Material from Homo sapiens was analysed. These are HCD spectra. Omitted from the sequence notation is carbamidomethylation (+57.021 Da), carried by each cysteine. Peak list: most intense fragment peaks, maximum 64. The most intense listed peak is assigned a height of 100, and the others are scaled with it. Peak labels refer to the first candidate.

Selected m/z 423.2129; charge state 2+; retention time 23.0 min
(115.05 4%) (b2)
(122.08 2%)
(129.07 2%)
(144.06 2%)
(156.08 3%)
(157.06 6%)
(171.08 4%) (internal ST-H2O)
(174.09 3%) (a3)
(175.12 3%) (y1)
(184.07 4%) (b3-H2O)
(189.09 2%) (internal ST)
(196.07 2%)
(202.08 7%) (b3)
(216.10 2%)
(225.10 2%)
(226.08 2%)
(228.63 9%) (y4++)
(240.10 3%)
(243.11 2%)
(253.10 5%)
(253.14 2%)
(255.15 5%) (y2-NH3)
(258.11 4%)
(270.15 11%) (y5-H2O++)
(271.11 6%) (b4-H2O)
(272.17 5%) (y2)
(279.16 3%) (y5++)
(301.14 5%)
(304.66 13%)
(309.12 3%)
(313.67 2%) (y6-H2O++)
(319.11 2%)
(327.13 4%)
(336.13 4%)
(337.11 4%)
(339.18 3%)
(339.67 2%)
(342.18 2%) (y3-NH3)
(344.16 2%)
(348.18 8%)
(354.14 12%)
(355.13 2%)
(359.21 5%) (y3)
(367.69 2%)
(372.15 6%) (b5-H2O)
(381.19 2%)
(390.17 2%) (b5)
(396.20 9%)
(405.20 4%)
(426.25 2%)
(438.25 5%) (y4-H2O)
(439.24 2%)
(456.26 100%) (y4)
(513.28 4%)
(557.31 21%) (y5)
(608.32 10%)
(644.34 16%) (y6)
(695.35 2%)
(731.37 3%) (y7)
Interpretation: GGSSTPSPR - very high, 99%
Mods: none
From protein: Killer cell lectin-like receptor subfamily G member 2 (KLRG2, A4D1S0)
Order not fixed by the main ion series: none